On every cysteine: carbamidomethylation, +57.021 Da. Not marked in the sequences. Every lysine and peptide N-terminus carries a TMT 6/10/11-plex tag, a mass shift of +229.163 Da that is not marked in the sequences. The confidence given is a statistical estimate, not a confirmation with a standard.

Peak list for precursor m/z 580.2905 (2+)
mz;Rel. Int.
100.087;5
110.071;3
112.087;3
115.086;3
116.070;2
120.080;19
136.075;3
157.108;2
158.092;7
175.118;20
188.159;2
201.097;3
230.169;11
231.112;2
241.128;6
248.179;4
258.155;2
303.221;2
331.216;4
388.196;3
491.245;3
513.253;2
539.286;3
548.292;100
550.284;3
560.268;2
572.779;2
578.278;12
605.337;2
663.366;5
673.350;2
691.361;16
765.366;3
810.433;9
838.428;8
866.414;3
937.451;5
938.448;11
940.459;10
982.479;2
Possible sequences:
  TCSLFM(ox)R: 0.99
Formula: C46[13C]4H83N12[15N]O14S2 | Calculated monoisotopic mass: 1158.5728 Da | Precursor error: -5.5 ppm | Cleavages seen: 6 of 6 | From protein: Serrate RNA effector molecule homolog (Srrt, Q99MR6) | Protein positions: 419-425 | Precursor neutral mass: 1158.566 Da | Order not shown by the fragments: none
Peak labels: imm(R-17) 112.087, imm(F) 120.080, y1-18 157.108, y1-17 158.092, y1 175.118, intact tag 230.169, y2-64 258.155, a1 303.221, b1 331.216, b2 491.245, precursor-64^2 548.292, a3 550.284, b3-18 560.268, b3 578.278, y5-64 605.337, a4 663.366, b4-18 673.350, b4 691.361, y6-64 765.366, a5 810.433, b5 838.428

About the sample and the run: The sample under study is from Mus musculus. Digestion: trypsin. Recorded with HCD fragmentation (instrument: Q Exactive Plus).